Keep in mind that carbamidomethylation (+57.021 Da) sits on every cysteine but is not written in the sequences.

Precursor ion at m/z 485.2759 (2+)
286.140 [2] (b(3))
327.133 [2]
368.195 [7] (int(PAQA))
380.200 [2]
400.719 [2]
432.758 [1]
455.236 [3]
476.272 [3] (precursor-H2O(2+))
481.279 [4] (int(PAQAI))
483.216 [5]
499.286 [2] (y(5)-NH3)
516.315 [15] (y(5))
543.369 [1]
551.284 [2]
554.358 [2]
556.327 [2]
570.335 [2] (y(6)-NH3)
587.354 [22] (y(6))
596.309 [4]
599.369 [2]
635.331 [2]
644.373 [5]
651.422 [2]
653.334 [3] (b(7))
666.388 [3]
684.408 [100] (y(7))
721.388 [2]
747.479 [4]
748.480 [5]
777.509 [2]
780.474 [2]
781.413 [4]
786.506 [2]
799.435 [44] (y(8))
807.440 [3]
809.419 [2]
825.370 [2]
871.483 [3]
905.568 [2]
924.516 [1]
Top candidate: GLN[+0.9840]PAQAIGK (0.99)
Modifications: deamidation on N3; Calculated monoisotopic mass: 968.5291 Da; Precursor error: +8.4 ppm; Intensity explained: 74%; Observed mass: 968.537 Da; Stretches of unproven order: G1-L2, Q6-A7, I8-K10

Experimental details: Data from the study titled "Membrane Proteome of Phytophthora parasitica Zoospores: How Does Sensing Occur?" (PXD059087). Sampled organism(s): Phytophthora nicotianae. Digest: trypsin. Instrument for these spectra: timsTOF Pro.